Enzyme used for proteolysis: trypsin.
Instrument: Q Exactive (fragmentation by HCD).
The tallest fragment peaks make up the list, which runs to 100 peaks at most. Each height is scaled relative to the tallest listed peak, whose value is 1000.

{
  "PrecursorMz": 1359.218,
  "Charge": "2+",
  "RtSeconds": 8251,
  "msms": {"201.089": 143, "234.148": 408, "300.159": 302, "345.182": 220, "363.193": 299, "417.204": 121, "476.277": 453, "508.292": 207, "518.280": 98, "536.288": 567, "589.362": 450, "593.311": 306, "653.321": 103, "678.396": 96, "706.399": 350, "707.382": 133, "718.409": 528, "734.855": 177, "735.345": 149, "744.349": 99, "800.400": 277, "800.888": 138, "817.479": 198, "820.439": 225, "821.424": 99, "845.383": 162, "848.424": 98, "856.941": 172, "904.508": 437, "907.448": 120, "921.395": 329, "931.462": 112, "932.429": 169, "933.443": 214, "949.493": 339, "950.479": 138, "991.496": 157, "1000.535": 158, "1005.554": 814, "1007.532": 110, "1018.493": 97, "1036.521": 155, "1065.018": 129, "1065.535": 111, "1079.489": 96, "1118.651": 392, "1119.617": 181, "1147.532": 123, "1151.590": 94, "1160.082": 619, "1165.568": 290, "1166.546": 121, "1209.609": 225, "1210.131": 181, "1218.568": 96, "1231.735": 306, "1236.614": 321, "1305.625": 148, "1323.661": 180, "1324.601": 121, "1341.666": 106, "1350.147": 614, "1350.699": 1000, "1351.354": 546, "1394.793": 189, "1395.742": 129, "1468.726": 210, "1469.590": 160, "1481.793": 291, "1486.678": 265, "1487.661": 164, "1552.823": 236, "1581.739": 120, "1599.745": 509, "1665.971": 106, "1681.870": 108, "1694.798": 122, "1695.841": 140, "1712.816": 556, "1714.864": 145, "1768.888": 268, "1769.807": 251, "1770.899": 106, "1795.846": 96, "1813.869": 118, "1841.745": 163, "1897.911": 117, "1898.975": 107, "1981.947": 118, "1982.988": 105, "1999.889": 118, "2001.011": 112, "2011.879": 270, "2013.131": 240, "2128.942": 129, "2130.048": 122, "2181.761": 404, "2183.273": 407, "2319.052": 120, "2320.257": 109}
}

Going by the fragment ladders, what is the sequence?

The precursor at m/z 1359.218 with charge 2+ has a neutral mass of 2716.421 Da.

Reading from the C-terminal end, the y series starts at water plus a proton (19.018):
y2 234.148: +215.130 = a mass that would fit K + S
y3 363.193: +129.045 = E
y4 476.277: +113.084 = L/I
y5 589.362: +113.085 = L/I
y6 718.409: +129.047 = E
y7 817.479: +99.070 = V
y8 904.508: +87.029 = S
y9 1005.554: +101.046 = T
y10 1118.651: +113.097 = L/I
y11 1231.735: +113.084 = L/I
y12 1394.793: +163.058 = Y
Remaining mass between the last y ion and MH+: 1322.64 = a gap of unknown composition

b fragments, read from the N-terminus, starting with one proton (1.007):
b2 201.089: +200.082 = a mass that would fit A + E
b3 300.159: +99.070 = V
b5 536.288: +236.129 = a mass that would fit H + V
b6 593.311: +57.023 = G
b7 706.399: +113.088 = L/I
b8 820.439: +114.040 = N
b9 949.493: +129.054 = E
b10 1036.521: +87.028 = S
b11 1165.568: +129.047 = E
b12 1236.614: +71.046 = A

Across the two ladders, b 1236.614 to the complement of y 1394.793: 87.03 = S

The steps fix [200.082 Da]V[236.129 Da]GLNESEASYLLTSVELLE[215.130 Da], where a mass stands for residues that they leave open. Read L as L or I.

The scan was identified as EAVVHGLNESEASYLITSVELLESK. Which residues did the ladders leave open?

200.082 = EA (calculated 200.080)
236.129 = VH (calculated 236.127)
215.130 = SK (calculated 215.127)
Peptide mass: 2716.381 Da (calculated).

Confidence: very high
Annotated peaks:
- 1350.699: parent-17(2+)
- 1005.554: y9
- 1160.082: y21(2+)
- 536.288: b5
- 1712.816: b16
- 718.409: y6
- 1599.745: b15
- 476.277: y4
- 589.362: y5
- 904.508: y8
- 234.148: y2
- 1118.651: y10
- 706.399: b7
- 949.493: b9
- 1236.614: b12
- 1231.735: y11
- 593.311: b6
- 300.159: b3
- 363.193: y3
- 1481.793: y13
- 1165.568: b11
- 800.400: b15(2+)
- 1768.888: y16
- 1486.678: b14
- 1552.823: y14
- 820.439: b8
- 1209.609: y22(2+)
- 345.182: y3-18
- 508.292: a5
- 817.479: y7
- 1394.793: y12
- 734.855: b14-18(2+)
- 856.941: b16(2+)
- 991.496: b19-18(2+)
- 1036.521: b10
- 735.345: b14-17(2+)
- 1305.625: b13-18
- 201.089: b2
- 1695.841: b16-17
- 1065.018: b20(2+)
- 1147.532: b11-18
- 417.204: int(TSVE)
- 907.448: b17(2+)
- 1581.739: b15-18
- 1981.947: b19-18
- 1813.869: b17
- 931.462: b9-18
- 1681.870: y15
- 1982.988: b19-17
- 653.321: b13-18(2+)
- 518.280: b5-18
- 848.424: b16-17(2+)
- 1018.493: b10-18
- 678.396: a7
- 1218.568: b12-18
- 1151.590: y21-17(2+)